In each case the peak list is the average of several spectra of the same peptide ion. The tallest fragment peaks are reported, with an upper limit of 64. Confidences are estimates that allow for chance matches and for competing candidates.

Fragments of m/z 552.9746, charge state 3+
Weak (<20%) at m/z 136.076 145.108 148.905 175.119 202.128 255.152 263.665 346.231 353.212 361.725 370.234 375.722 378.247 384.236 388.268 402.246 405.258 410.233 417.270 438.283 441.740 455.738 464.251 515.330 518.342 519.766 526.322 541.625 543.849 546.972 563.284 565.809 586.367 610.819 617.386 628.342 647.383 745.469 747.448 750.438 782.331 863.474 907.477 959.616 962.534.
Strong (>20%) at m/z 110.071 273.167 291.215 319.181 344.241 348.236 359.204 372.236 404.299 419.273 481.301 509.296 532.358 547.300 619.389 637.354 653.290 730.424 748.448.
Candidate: (+144.10)-GAVHQLC(+57.02)QSLAGK(+144.10) [very high]
Mods: an iTRAQ 4-plex tag on the N-terminus, carbamidomethylation on C7 and an iTRAQ 4-plex tag on K13
Elemental formula: C65[13C]6H121N21[15N]2O20S
Residues the ladder does not order: none
Marked peaks:
419.27,y3
372.24,b3
619.39,y5
291.22,y1
509.30,b4
348.24,y2
532.36,y4
344.24,a3
319.18,b5 2+
481.30,a4
637.35,b5
547.30,precursor-NH3 3+
273.17,b2
110.07,immonium H
730.42,y6-NH3
375.72,b6 2+
750.44,b6
907.48,y7
519.77,b8 2+
145.11,whole tag
747.45,y6
563.28,b9 2+
455.74,b7 2+
546.97,precursor-H2O 3+
515.33,y4-NH3
255.15,b4 2+
610.82,b10-H2O 2+
565.81,y9-H2O 2+
402.25,y3-NH3
202.13,b1

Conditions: Species: Plasmodium falciparum. The spectra were recorded with HCD fragmentation.